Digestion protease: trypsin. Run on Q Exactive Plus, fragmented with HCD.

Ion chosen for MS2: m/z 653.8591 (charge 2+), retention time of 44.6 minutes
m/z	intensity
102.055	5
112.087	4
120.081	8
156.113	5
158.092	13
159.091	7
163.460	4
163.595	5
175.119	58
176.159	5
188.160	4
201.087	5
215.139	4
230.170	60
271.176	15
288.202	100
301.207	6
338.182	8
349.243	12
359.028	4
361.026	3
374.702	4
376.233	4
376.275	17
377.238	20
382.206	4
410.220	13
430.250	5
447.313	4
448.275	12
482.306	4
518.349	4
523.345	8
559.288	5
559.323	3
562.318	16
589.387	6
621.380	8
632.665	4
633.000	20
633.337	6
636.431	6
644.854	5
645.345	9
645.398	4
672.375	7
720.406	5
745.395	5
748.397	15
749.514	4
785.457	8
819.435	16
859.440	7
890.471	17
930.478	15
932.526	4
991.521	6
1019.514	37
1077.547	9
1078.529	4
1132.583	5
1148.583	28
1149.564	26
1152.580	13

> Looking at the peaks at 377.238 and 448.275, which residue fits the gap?
It works out to 71.037, which fits alanine (A) (residue mass 71.037).

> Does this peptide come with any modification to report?
Yes, the peptide has a TMT 6/10/11-plex tag on the N-terminus.

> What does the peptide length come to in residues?
9 residues in total.

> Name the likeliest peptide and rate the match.
1) [TMT6plex]-FANWAAELR - confident

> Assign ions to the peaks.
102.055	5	E immonium
112.087	4	R-NH3 immonium
120.081	8	F immonium
156.113	5	unassigned
158.092	13	y_1-NH3
159.091	7	W immonium
163.460	4	unassigned
163.595	5	unassigned
175.119	58	y_1
176.159	5	unassigned
188.160	4	unassigned
201.087	5	internal AE
215.139	4	unassigned
230.170	60	cleaved tag
271.176	15	y_2-NH3
288.202	100	y_2
301.207	6	unassigned
338.182	8	unassigned
349.243	12	a_1
359.028	4	unassigned
361.026	3	unassigned
374.702	4	unassigned
376.233	4	unassigned
376.275	17	unassigned
377.238	20	b_1
382.206	4	unassigned
410.220	13	unassigned
430.250	5	unassigned
447.313	4	unassigned
448.275	12	b_2
482.306	4	unassigned
518.349	4	unassigned
523.345	8	unassigned
559.288	5	unassigned
559.323	3	y_5
562.318	16	b_3
589.387	6	unassigned
621.380	8	unassigned
632.665	4	unassigned
633.000	20	unassigned
633.337	6	unassigned
636.431	6	unassigned
644.854	5	precursor-H2O 2+
645.345	9	precursor-NH3 2+
645.398	4	unassigned
672.375	7	unassigned
720.406	5	a_4
745.395	5	y_6
748.397	15	b_4
749.514	4	unassigned
785.457	8	unassigned
819.435	16	b_5
859.440	7	y_7
890.471	17	b_6
930.478	15	y_8
932.526	4	unassigned
991.521	6	a_7
1019.514	37	b_7
1077.547	9	unassigned
1078.529	4	unassigned
1132.583	5	unassigned
1148.583	28	unassigned
1149.564	26	unassigned
1152.580	13	unassigned
Looks chimeric with: [TMT6plex]-AEELLFK[TMT6plex] [z=2] - y_1 376.275, b_2 430.250, y_2 523.345, b_3 559.288, y_3 636.431, b_4 672.375, y_4 749.514, b_5 785.457, b_6 932.526